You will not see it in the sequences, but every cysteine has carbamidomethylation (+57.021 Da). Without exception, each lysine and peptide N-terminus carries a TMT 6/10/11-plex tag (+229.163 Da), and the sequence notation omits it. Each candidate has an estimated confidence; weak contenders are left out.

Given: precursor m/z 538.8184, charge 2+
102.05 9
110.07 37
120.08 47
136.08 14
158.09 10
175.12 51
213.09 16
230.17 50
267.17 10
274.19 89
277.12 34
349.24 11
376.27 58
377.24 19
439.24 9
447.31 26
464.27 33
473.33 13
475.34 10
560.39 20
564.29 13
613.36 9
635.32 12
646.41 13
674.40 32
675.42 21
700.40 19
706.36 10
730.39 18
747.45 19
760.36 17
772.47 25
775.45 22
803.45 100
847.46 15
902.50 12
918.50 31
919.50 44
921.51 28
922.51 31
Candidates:
1) FSPIEVR 98%
Formula: C47[13C]4H82N11[15N]O13
Theoretical neutral mass: 1075.6229 Da
Precursor error: -0.6 ppm
Explained intensity: 49%
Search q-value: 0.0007
Protein: Phospholipase B-like (PLBD2, A0ABI7XS14)
Organism: Felis catus
Precursor neutral mass: 1075.622 Da
Explained peaks:
- 102.05: imm. E
- 120.08: imm. F
- 158.09: y1-NH3
- 175.12: y1
- 230.17: intact tag
- 274.19: y2
- 349.24: a1
- 377.24: b1
- 464.27: b2
- 613.36: y5
- 646.41: a4
- 674.40: b4
- 700.40: y6
- 775.45: a5
- 803.45: b5

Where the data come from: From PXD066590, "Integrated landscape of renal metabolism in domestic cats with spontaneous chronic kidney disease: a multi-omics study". The sample under study is from Felis catus. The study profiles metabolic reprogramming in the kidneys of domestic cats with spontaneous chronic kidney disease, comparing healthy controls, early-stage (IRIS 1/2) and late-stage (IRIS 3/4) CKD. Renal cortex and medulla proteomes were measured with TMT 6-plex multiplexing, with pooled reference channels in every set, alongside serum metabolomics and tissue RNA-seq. Sample details: material: kidney cortex. The peptides come from proteins digested with trypsin. Instrument = Orbitrap Fusion Lumos.